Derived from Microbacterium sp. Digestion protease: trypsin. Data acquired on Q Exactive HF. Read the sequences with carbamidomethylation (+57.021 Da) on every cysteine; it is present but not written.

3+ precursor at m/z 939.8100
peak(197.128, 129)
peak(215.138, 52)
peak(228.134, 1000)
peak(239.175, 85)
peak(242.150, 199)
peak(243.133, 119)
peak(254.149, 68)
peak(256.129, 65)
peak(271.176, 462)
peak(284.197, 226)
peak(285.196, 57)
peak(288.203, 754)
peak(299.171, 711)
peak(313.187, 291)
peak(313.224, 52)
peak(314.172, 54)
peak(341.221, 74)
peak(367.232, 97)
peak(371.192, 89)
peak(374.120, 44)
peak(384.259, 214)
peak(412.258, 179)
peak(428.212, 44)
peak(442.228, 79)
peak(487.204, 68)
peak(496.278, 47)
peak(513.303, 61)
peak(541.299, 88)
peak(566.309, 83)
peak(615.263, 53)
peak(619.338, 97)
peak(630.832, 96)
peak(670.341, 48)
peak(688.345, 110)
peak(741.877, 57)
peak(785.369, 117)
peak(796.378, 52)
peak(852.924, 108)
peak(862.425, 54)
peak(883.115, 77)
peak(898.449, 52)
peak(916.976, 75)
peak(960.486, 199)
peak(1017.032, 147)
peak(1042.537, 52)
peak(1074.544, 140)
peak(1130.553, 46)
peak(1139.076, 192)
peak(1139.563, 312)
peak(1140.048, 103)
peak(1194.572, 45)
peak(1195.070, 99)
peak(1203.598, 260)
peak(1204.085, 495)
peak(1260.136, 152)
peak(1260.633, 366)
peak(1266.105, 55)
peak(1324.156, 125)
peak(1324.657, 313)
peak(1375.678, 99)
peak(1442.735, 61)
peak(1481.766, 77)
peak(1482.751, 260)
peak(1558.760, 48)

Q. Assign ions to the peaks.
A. [(288.203, "y2"), (619.338, "y5"), (862.425, "y7"), (566.309, "y9^2+"), (630.832, "y10^2+"), (1375.678, "y11"), (688.345, "y11^2+"), (796.378, "y13^2+"), (852.924, "y14^2+"), (916.976, "y15^2+"), (960.486, "y16^2+"), (1017.032, "y17^2+"), (1074.544, "y18^2+"), (1139.076, "y19^2+"), (1203.598, "y20^2+"), (1260.136, "y21^2+"), (1324.156, "y23^2+"), (228.134, "b3"), (299.171, "b4"), (412.258, "b5"), (541.299, "b6"), (670.341, "b7"), (785.369, "b8"), (898.449, "b9"), (1442.735, "b14"), (271.176, "y2-NH3"), (1130.553, "y19-NH3^2+"), (1194.572, "y20-H2O^2+"), (1195.070, "y20-NH3^2+"), (384.259, "a5"), (513.303, "a6"), (197.128, "int. LT-H2O"), (215.138, "int. LT"), (242.150, "int. GAL"), (243.133, "int. LE"), (314.172, "int. ALE"), (341.221, "int. VGAL"), (371.192, "int. GALE"), (374.120, "int. EED"), (487.204, "int. LEED"), (1260.633, "y21^2+ isotope"), (1324.657, "y23^2+ isotope")]

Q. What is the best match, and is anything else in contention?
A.
#1 AVGALEEDISKLTDDELRNETTELR (prob. 99%)

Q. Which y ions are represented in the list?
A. y2, y5, y7, y9, y10, y11, y13, y14, y15, y16, y17, y18, y19, y20, y21 and y23.

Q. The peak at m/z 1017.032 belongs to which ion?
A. The peak at m/z 1017.032 belongs to y17^2+, i.e. the last 17 residues (ISKLTDDELRNETTELR), charge 2+.

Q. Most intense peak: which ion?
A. The peak at m/z 228.134 belongs to b3, i.e. the first 3 residues (AVG), charge 1+.

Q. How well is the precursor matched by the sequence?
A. The computed m/z is 939.8086; the error is therefore +1.5 ppm.